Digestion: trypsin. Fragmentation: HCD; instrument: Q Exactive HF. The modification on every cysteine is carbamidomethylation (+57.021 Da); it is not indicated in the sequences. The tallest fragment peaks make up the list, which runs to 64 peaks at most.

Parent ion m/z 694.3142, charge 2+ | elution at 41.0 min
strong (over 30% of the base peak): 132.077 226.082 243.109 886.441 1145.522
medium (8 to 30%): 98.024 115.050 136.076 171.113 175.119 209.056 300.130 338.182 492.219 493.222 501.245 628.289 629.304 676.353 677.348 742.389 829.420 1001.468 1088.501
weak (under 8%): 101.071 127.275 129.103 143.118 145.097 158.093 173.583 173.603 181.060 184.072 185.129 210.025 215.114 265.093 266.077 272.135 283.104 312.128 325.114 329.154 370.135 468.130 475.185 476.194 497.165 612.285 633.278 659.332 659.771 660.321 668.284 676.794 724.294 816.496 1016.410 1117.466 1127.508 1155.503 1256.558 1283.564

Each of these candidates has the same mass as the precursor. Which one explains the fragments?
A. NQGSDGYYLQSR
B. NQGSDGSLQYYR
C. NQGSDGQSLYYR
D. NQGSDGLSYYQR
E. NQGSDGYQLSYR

B
In terms of matched b and y ions, the counts are 9 for A, 12 for B, 10 for C, 10 for D and 10 for E.

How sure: high, 99%
Fragment matches: 175.119 is y1+ | 338.182 is y2+ | 501.245 is y3+ | 629.304 is y4+ | 742.389 is y5+ | 829.420 is y6+ | 886.441 is y7+ | 1001.468 is y8+ | 1088.501 is y9+ | 1145.522 is y10+ | 243.109 is b2+ | 300.130 is b3+ | 158.093 is y1-NH3+ | 1127.508 is y10-H2O+ | 1256.558 is y11-NH3+ | 628.289 is y11-H2O++ | 226.082 is b2-NH3+ | 283.104 is b3-NH3+ | 370.135 is b4-NH3+ | 215.114 is a2+ | 272.135 is a3+ | 101.071 is imm. Q | 136.076 is imm. Y